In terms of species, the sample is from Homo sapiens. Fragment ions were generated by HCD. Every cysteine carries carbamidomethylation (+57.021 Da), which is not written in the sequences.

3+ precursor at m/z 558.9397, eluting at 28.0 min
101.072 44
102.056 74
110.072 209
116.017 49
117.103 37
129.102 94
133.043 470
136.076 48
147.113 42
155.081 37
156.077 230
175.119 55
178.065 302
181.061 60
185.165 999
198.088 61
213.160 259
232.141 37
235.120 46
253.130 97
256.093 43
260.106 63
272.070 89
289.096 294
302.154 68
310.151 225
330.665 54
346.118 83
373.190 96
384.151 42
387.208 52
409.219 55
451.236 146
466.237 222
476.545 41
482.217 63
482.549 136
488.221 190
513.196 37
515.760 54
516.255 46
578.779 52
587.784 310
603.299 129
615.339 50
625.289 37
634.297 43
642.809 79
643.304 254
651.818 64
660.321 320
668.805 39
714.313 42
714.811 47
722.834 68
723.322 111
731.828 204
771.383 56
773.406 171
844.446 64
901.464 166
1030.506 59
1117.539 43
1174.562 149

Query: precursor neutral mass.
A neutral mass of 1673.797 Da follows from (m/z − 1.00728) × 3.

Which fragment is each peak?
101.072 Q immonium, 102.056 E immonium, 110.072 H immonium, 133.043 C(cam) immonium, 155.081 internal-GP, 156.077 y1, 185.165 a2, 213.160 b2, 235.120 y2-H2O, 253.130 y2, 260.106 internal-VC, 289.096 internal-CQ, 302.154 y6++, 310.151 y3, 330.665 y7++, 346.118 internal-CQG, 373.190 b3, 387.208 y8++, 409.219 y4, 451.236 y10++, 466.237 y5, 488.221 y15+++, 515.760 y11++, 578.779 y13-H2O++, 587.784 y13++, 603.299 y6, 625.289 b13-NH3++, 642.809 y14-H2O++, 643.304 y14-NH3++, 651.818 y14++, 660.321 y7, 723.322 y15-NH3++, 731.828 y15++, 773.406 y8, 844.446 y9, 901.464 y10, 1030.506 y11, 1117.539 y12, 1174.562 y13

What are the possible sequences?
LVCQGSEGALGHGVGPH
Estimated confidence: almost certain, 99%
Alternative assignments: none